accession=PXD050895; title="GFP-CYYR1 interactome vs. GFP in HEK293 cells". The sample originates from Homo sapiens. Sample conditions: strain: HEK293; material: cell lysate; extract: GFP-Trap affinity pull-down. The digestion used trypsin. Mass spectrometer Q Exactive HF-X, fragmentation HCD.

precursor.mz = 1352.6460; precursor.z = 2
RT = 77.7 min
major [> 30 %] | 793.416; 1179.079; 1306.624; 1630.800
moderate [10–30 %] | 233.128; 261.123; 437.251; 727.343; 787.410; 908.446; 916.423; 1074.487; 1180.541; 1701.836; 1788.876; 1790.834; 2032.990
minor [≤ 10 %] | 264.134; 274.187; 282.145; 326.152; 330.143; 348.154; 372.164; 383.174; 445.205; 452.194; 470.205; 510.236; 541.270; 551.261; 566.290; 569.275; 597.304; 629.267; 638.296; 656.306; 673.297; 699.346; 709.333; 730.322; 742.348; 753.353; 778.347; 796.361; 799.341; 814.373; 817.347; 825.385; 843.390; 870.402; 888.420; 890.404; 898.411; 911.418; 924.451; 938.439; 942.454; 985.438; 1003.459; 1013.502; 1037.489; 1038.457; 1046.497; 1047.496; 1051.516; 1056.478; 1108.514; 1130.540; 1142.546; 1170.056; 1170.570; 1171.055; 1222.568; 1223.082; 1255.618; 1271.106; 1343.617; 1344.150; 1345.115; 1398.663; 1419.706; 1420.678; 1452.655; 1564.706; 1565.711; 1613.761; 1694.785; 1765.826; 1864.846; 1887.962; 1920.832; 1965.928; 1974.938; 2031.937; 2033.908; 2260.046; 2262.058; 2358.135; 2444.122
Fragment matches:
274.187	y2 +VR
437.251	y3 +Y
566.290	y4 +E
793.416	y6 +NL
908.446	y7 +D
1037.489	y8 +E
1108.514	y9 +A
1306.624	y11 +PT
1419.706	y12 +L
1630.800	y14 +PN
1701.836	y15 +A
1788.876	y16 +S
1887.962	y17 +V
1974.938	y18 +S
1130.540	y21++ +PMG
1179.079	y22++ +P
1222.568	y23++ +S
1271.106	y24++ +P
261.123	b2 +YP
348.154	b3 +S
445.205	b4 +P
673.297	b6 +PM
730.322	b7 +G
817.347	b8 +S
916.423	b9 +V
1003.459	b10 +S
1074.487	b11 +A
1398.663	b14 +PNL
1613.761	y14-NH3
1170.056	y22-H2O++
1170.570	y22-NH3++
330.143	b3-H2O
799.341	b8-H2O
898.411	b9-H2O
985.438	b10-H2O
1056.478	b11-H2O
233.128	a2
888.420	a9
1046.497	a11
1344.150	precursor-NH3++
264.134	internal-PSP-H2O
282.145	internal-PSP
326.152	internal-PPM
383.174	internal-PPMG
470.205	internal-PPMGS
510.236	internal-PSPPM
569.275	internal-PPMGSV
1047.496	a11 13C
Proposed peptide: YPSPPMGSVSAPNLPTAEDNLEYVR - secure, 99%
Monoisotopic mass: 2703.2850 Da
Bonds covered: 19 of 24
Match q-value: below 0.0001
Order not fixed by the main ion series: P5-M6, P12-N13, P15-T16, N20-L21, V24-R25